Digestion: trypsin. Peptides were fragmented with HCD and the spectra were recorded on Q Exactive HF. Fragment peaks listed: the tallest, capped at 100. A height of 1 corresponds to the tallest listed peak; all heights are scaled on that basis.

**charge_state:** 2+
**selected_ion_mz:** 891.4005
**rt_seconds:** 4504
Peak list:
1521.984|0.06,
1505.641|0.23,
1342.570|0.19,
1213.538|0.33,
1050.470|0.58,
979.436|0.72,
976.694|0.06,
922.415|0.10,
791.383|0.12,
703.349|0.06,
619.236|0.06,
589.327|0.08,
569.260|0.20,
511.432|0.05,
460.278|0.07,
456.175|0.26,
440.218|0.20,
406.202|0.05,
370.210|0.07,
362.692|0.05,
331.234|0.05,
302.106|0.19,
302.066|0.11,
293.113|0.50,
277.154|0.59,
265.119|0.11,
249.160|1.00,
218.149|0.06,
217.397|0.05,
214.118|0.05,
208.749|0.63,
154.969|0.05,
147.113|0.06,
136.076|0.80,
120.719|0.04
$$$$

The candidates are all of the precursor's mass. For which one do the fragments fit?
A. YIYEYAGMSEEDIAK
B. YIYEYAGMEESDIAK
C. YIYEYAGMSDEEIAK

C, sequence YIYEYAGMSDEEIAK. Matched b and y ions: 13 for A, 13 for B and 15 for C.

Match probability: 0.99
Ions assigned: 147.113 is y1; 218.149 is y2; 331.234 is y3; 460.278 is y4; 589.327 is y5; 791.383 is y7; 922.415 is y8; 979.436 is y9; 1050.470 is y10; 1213.538 is y11; 1342.570 is y12; 1505.641 is y13; 277.154 is b2; 440.218 is b3; 569.260 is b4; 249.160 is a2; 265.119 is int. YE-CO; 293.113 is int. YE; 456.175 is int. YEY; 136.076 is immonium Y